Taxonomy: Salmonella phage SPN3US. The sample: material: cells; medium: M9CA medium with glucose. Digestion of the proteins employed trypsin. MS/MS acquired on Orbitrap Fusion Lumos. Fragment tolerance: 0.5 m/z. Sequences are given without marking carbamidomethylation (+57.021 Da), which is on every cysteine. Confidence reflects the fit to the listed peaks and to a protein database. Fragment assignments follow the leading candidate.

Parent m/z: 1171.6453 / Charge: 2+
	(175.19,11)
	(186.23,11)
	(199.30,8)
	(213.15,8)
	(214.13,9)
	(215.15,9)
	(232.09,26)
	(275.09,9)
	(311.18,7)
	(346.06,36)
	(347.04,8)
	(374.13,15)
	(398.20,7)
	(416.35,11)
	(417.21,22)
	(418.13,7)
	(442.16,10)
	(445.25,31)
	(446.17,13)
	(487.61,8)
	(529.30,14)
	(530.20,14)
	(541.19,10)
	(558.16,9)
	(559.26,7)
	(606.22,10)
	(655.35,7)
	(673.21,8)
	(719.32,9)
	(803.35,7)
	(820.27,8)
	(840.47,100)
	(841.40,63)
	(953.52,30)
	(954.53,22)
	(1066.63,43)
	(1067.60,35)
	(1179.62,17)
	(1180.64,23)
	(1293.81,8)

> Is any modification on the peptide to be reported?
None.

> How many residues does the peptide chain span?
Peptide length = 20 residues.

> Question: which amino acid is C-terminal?
Residue: arginine (R).

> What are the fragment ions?
175.19 -> y1; 416.35 -> y3; 529.30 -> y4; 840.47 -> y7; 953.52 -> y8; 1066.63 -> y9; 1179.62 -> y10; 232.09 -> b2; 346.06 -> b3; 445.25 -> b4; 558.16 -> b5; 673.21 -> b6; 820.27 -> b7; 398.20 -> y3-H2O; 214.13 -> b2-H2O; 541.19 -> b5-NH3; 655.35 -> b6-H2O; 803.35 -> b7-NH3; 417.21 -> a4; 446.17 -> b4+i; 841.40 -> y7+i; 954.53 -> y8+i; 1067.60 -> y9+i

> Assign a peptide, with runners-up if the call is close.
ACNVLDFDDLILLPTLLLQR 0.99

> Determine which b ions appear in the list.
b2, b3, b4, b5, b6 and b7.

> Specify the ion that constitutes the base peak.
Assignment for m/z 840.47: y7, i.e. the last 7 residues (PTLLLQR), charge 1+.

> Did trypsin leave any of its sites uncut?
None were missed.

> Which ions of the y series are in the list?
y1, y3, y4, y7, y8, y9 and y10.